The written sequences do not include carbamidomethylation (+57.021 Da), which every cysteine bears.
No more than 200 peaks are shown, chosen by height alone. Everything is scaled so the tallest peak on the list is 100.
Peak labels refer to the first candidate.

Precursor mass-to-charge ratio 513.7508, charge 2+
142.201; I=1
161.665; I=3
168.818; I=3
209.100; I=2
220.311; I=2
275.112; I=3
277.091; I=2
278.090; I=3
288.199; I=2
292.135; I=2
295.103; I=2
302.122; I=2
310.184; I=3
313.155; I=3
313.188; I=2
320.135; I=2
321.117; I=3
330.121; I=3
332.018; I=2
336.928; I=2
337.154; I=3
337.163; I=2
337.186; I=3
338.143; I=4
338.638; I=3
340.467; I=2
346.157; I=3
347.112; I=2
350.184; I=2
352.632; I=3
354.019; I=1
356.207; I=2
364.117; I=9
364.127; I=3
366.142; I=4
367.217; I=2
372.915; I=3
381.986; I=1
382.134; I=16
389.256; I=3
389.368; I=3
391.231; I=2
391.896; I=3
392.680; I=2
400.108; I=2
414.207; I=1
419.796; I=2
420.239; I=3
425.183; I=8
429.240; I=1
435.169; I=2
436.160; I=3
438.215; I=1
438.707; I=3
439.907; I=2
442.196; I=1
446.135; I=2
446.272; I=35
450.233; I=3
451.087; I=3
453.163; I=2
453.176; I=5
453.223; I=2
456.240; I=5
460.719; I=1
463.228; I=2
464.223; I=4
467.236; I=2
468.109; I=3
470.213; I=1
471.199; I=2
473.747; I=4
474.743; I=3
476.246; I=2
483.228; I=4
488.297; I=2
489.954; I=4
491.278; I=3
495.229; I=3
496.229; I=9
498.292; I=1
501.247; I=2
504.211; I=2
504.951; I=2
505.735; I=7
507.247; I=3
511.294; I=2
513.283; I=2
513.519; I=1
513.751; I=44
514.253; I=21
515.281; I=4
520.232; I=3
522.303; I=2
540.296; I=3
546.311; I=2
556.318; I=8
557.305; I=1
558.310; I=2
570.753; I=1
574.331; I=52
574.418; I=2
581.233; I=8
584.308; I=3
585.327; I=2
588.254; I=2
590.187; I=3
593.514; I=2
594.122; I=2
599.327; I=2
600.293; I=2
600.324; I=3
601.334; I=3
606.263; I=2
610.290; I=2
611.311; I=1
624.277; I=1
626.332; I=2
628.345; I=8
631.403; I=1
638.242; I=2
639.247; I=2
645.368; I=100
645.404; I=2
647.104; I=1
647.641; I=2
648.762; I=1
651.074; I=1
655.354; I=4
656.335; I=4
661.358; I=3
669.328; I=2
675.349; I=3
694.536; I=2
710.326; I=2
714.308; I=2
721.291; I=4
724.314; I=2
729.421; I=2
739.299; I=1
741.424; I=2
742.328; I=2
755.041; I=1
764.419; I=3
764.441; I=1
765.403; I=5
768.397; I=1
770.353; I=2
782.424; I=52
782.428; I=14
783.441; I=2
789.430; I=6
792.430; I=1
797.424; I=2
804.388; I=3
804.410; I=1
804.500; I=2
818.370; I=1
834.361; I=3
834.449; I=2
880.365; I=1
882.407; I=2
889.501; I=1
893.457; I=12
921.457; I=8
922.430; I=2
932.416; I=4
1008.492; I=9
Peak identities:
ion	m/z
y4	389.26
y5 +G	446.27
y6 +Q	574.33
y7 +S	661.36
b3 +MAY	366.14
b4 +S	453.18
b5 +Q	581.23
y5-NH3	429.24
y6-NH3	557.31
b4-H2O	435.17
a4	425.18
precursor++	513.75
precursor++ 13C	514.25
Best match: MAYSQGGGKK (medium, 75%)

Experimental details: Derived from Homo sapiens. Experimental condition: strain: FreeStyle 293-F; material: cells; treatment: glucagon (1-29); dose: 1 µM; time: 10 min. Proteolysis was carried out with trypsin.